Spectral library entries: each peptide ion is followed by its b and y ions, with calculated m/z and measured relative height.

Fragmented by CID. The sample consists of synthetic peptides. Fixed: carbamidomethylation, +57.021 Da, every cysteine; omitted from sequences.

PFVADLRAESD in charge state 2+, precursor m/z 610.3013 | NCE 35
221.0768	70 y2
245.1284	210 b2
344.1969	130 b3
350.1194	20 y3
400.2267	30 b7(2+)
403.1880	30 y7(2+)
415.2340	90 b4
421.1565	20 y4
435.7452	20 b8(2+)
438.7065	10 y8(2+)
488.2407	50 y9(2+)
500.2665	230 b9(2+)
530.2609	210 b5
543.7825	999 b10(2+)
577.2576	200 y5
643.3450	40 b6
690.3417	310 y6
799.4461	90 b7
805.3687	220 y7
870.4832	40 b8
876.4058	350 y8
975.4742	430 y9
999.5258	110 b9
1086.5579	30 b10
1122.5426	60 y10

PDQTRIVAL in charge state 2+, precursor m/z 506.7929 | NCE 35
203.1390	240 y2
213.0870	140 b2
299.6508	60 b5(2+)
302.2074	40 y3
341.1456	80 b3
356.1928	280 b6(2+)
400.7531	30 y7(2+)
405.7271	739 b7(2+)
415.2915	30 y4
441.2456	999 b8(2+)
442.1932	380 b4
458.2665	20 y8(2+)
571.3926	50 y5
598.2944	130 b5
672.4403	100 y6
711.3784	240 b6
800.4988	180 y7
810.4468	500 b7
881.4839	140 b8
915.5258	60 y8

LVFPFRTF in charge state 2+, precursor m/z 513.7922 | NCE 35
213.1598	240 b2
334.1818	30 y5(2+)
360.2282	240 b3
407.7159	999 y6(2+)
423.2350	10 y3
570.3035	10 y4
667.3562	559 y5
814.4246	529 y6

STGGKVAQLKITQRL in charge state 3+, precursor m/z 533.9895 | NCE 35
189.0870	30 b2
246.1084	20 b3
259.1583	20 y4(2+)
288.2030	40 y2
303.1299	20 b4
315.7003	40 y5(2+)
365.1981	10 b8(2+)
379.7478	120 y6(2+)
416.2616	120 y3
421.7402	50 b9(2+)
431.2249	60 b5
436.2898	120 y7(2+)
485.7876	470 b10(2+)
500.3191	80 y8(2+)
517.3093	599 y4
542.3297	60 b11(2+)
585.3719	490 y10(2+)
592.8535	50 b12(2+)
601.3304	40 b7
630.3933	999 y5
649.4194	180 y11(2+)
656.8828	70 b13(2+)
677.9301	300 y12(2+)
706.4408	480 y13(2+)
729.3890	160 b8
734.9333	280 b14(2+)
756.9647	30 y14(2+)
758.4883	170 y6
842.4730	250 b9
871.5724	60 y7
970.5680	50 b10
999.6309	10 y8
1070.6681	10 y9

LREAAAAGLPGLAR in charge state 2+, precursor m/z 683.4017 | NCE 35
246.1561	20 y2
270.1924	140 b2
342.1954	20 b7(2+)
359.2401	10 y3
370.7061	10 b8(2+)
399.2350	110 b3
413.2507	20 y9(2+)
416.2616	40 y4
427.2481	20 b9(2+)
470.2722	60 b4
475.7745	30 b10(2+)
504.2853	30 b11(2+)
513.3143	649 y5
541.3093	80 b5
560.8273	30 b12(2+)
596.3458	40 b13(2+)
612.3464	150 b6
626.3984	200 y6
626.8597	100 y13(2+)
740.4050	200 b8
754.4570	519 y8
825.4941	999 y9
853.4890	949 b9
896.5312	420 y10
950.5418	20 b10
967.5684	490 y11
1007.5632	160 b11
1096.6110	669 y12
1120.6473	120 b12
1191.6844	430 b13

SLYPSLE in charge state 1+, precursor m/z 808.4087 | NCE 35
261.1445	30 y2
348.1765	20 y3
445.2293	999 y4
461.2395	20 b4
548.2715	30 b5
608.2926	280 y5
661.3555	410 b6

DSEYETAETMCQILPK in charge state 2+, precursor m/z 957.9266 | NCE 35
332.1089	10 b3
357.2496	370 y3
470.3337	70 y4
495.1722	30 b4
495.7592	10 y8(2+)
598.3923	80 y5
624.2148	70 b5
710.8442	20 y12(2+)
725.2625	80 b6
758.4229	370 y6
792.3759	60 y13(2+)
796.2996	130 b7
856.8972	40 y14(2+)
889.4634	220 y7
900.4131	30 y15(2+)
925.3422	270 b8
990.5111	390 y8
1026.3898	110 b9
1119.5537	380 y9
1157.4303	100 b10
1190.5908	190 y10
1291.6384	200 y11
1317.4609	60 b11
1420.6810	80 y12
1445.5195	60 b12
1558.6036	629 b13
1583.7444	10 y13
1671.6876	999 b14

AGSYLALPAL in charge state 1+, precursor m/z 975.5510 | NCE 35
300.1918	20 y3
413.2758	40 y4
484.3130	10 y5
492.2453	30 b5
563.2824	150 b6
676.3665	999 b7
773.4192	40 b8
844.4564	140 b9

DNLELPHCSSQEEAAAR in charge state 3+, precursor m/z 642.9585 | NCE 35
194.6188	20 y4(2+)
230.0771	150 b2
246.1561	20 y2
317.1932	40 y3
343.1612	110 b3
388.2303	100 y4
431.2067	10 y8(2+)
472.2038	140 b4
517.2729	120 y5
533.7347	10 b9(2+)
554.7380	20 y10(2+)
577.2507	20 b10(2+)
585.2878	180 b5
623.2675	100 y11(2+)
671.7939	999 y12(2+)
705.8013	90 b12(2+)
728.3359	539 y13(2+)
770.3226	50 b13(2+)
774.3741	40 y7
792.8572	759 y14(2+)
805.8412	40 b14(2+)
841.3597	40 b15(2+)
849.3992	659 y15(2+)
861.4061	20 y8
876.8783	30 b16(2+)

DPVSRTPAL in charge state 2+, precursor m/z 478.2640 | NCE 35
203.1390	10 y2
213.0870	100 b2
300.1918	270 y3
312.1554	360 b3
328.6718	10 b6(2+)
372.2242	240 y7(2+)
377.1981	50 b7(2+)
399.1874	170 b4
401.2395	110 y4
412.7167	599 b8(2+)
420.7505	250 y8(2+)
555.2885	120 b5
557.3406	190 y5
644.3726	999 y6
656.3362	380 b6
743.4410	250 y7
824.4261	180 b8

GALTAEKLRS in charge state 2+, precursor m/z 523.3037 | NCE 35
242.1499	70 b3
262.1510	80 y2
316.6899	20 y5(2+)
343.1976	90 b4
352.2085	60 y6(2+)
375.2350	170 y3
392.7318	10 b8(2+)
402.7323	519 y7(2+)
414.2347	70 b5
459.2744	619 y8(2+)
470.7823	999 b9(2+)
494.7929	220 y9(2+)
503.3300	240 y4
543.2773	30 b6
632.3726	310 y5
671.3723	40 b7
703.4097	470 y6
784.4564	70 b8
804.4574	410 y7
917.5414	40 y8
940.5574	40 b9